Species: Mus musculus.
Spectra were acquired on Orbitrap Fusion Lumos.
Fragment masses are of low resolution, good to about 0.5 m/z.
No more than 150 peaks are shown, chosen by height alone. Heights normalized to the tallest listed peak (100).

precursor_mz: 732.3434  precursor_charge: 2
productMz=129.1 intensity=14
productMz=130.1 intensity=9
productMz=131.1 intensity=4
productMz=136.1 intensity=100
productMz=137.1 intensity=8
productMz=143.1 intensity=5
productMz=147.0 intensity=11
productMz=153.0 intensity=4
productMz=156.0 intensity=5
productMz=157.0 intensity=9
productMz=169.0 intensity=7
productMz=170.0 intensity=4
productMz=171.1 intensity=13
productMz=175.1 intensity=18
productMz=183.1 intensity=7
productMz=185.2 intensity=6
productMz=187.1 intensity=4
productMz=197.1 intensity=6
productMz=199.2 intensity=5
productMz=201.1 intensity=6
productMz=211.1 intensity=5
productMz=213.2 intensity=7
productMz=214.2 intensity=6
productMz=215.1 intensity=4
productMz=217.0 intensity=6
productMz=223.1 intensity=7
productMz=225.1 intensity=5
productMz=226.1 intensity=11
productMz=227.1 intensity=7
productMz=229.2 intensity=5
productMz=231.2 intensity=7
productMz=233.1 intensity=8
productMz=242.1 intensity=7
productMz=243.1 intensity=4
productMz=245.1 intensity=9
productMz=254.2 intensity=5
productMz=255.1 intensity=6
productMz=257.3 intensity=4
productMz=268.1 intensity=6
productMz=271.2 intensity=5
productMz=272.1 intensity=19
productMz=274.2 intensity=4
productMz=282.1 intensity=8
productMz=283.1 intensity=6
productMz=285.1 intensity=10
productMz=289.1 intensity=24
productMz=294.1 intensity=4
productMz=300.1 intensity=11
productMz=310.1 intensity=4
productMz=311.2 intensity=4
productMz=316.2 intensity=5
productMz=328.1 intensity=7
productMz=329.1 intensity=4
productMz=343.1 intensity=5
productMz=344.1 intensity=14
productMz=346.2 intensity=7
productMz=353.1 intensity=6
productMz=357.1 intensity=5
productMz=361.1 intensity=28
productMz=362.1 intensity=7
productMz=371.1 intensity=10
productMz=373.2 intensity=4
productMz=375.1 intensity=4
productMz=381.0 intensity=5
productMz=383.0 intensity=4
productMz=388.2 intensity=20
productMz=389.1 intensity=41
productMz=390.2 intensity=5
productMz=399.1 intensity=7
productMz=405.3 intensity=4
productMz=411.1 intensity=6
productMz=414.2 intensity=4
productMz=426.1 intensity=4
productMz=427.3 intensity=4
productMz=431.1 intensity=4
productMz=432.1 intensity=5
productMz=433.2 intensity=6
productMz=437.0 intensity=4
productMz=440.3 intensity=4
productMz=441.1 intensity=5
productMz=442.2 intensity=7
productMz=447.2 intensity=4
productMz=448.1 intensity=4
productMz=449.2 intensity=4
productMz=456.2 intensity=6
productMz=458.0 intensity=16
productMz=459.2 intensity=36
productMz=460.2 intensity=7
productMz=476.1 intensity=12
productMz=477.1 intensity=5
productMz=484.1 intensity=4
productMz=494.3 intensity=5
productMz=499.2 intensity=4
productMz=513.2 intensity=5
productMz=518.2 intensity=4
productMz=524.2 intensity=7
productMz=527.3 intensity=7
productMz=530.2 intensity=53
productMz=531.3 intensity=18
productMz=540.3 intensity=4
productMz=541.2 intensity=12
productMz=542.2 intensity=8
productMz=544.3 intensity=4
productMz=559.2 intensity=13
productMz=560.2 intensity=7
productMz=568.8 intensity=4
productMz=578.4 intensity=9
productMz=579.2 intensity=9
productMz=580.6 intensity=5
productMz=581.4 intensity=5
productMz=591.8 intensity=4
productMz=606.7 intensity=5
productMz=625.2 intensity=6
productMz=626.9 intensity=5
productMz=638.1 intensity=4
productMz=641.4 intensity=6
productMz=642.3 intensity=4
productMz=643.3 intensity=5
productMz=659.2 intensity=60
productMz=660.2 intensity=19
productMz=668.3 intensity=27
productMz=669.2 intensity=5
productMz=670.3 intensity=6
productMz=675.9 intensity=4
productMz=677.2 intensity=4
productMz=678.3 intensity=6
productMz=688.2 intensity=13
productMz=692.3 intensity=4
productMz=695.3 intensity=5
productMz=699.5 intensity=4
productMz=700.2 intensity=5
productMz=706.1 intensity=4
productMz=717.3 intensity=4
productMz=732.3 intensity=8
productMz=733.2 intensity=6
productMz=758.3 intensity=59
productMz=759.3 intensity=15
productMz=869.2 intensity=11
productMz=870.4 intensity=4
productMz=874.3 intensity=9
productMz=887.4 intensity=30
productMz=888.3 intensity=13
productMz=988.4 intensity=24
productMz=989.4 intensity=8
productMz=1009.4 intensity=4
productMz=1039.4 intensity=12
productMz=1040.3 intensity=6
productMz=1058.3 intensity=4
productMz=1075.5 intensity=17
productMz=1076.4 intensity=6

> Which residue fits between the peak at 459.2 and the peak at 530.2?
The spacing comes out at 71.0. That corresponds to alanine (A), residue mass 71.0.

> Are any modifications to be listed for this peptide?
Yes, specifically ammonia loss on the N-terminus.

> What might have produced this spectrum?
1. (-nh3)-QNYSTEVEAAVNR	99%

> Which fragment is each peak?
y1	175.1
y2	289.1
y3	388.2
y4	459.2
y5	530.2
y6	659.2
y7	758.3
y8	887.4
y9	988.4
y10	1075.5
b2	226.1
b3	389.1
b4	476.1
b6	706.1
y1-H2O	157.0
y2-NH3	272.1
y4-NH3	442.2
b5-H2O	559.2
b6-H2O	688.2
b10-H2O	1058.3
a3	361.1
a4	448.1
y3-NH3 or b3-H2O	371.1
imm(Y)	136.1
b3 13C	390.2
y4 13C	460.2
b4 13C	477.1
y5 13C	531.3
y6 13C	660.2
y7 13C	759.3
y8 13C	888.3
y9 13C	989.4

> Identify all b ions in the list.
b2, b3, b4 and b6.

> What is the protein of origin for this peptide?
Ferritin light chain 1 (Ftl1, P29391), residues 7 to 19.

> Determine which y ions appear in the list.
y1, y2, y3, y4, y5, y6, y7, y8, y9 and y10.